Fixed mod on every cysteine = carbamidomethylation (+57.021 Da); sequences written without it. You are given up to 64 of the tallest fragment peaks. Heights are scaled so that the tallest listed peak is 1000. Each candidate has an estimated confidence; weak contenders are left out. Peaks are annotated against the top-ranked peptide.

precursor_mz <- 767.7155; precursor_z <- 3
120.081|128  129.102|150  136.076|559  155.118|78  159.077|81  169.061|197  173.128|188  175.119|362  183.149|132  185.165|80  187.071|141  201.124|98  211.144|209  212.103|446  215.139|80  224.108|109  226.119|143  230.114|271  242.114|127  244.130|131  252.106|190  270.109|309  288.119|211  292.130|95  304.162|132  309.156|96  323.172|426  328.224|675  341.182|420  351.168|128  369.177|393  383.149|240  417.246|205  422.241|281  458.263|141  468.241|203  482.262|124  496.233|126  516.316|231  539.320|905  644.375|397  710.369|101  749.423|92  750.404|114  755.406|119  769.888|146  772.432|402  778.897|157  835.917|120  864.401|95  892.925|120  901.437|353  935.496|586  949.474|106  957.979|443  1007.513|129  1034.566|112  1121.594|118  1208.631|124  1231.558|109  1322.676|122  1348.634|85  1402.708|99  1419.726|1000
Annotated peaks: imm(Y) (136.076), a2 (159.077), b2-18 (169.061), int. TV-28 (173.128), y1 (175.119), b2 (187.071), int. TV (201.124), int. PN (212.103), b3-18 (270.109), b3 (288.119), int. YQ (292.130), y2 (304.162), b4-18 (369.177), int. MNH (383.149), y3 (417.246), b5-18 (482.262), int. IMNH (496.233), y4 (516.316), y5 (644.375), y12(2+) (710.369), y6-17 (755.406), y13-18(2+) (769.888), y6 (772.432), y13(2+) (778.897), y14(2+) (835.917), b8-18 (864.401), y15-17(2+) (892.925), y15(2+) (901.437), y7 (935.496), y16-17(2+) (949.474), y16(2+) (957.979), y17(2+) (1007.513), y8 (1034.566), y9 (1121.594), y10 (1208.631), y11 (1322.676), b13-18 (1348.634), y12-17 (1402.708), y12 (1419.726)
Putative peptide: EGTVIMNHPNSSVYQQVIER
Confidence: very strong, 99%
Elemental formula: C98H157N29O33S
Mass error: +1.2 ppm

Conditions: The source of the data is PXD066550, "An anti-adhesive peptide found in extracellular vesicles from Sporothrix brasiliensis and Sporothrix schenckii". Sample from Sporothrix sp. Enzyme used for proteolysis: trypsin. Spectra from Orbitrap Exploris 480, fragmentation method HCD.